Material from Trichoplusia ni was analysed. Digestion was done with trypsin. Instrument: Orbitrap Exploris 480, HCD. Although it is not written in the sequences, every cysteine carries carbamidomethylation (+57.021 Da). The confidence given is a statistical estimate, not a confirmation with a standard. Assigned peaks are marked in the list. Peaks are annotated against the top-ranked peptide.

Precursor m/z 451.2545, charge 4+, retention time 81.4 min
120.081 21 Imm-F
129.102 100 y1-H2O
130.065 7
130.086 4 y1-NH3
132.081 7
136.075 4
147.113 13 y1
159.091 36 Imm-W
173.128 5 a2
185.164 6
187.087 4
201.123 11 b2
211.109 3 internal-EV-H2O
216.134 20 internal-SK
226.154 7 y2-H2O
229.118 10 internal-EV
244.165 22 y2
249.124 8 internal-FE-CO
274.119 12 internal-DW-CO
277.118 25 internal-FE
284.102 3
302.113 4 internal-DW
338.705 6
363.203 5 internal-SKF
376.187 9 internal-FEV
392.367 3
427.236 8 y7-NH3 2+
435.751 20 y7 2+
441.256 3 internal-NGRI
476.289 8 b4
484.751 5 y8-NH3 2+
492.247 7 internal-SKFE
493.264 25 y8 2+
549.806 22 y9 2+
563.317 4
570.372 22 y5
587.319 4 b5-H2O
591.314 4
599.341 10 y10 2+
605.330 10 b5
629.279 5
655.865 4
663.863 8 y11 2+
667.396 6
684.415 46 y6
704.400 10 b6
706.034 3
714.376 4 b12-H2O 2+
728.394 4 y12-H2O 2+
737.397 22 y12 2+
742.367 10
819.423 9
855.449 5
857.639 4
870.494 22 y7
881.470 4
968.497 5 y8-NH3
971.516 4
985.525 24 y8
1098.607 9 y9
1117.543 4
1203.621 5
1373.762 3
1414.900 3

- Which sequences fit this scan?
  #1 LSKFEVLDWNGRIPK 99%

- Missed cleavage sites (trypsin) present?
  Missed sites: 2, after K3 and R12.

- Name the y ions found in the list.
  y1, y2, y5, y6, y7, y8, y9, y10, y11 and y12.

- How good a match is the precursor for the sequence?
  The calculated value is m/z 451.2544, and the resulting error is +0.1 ppm.

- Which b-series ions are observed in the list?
  b2, b4, b5 and b6.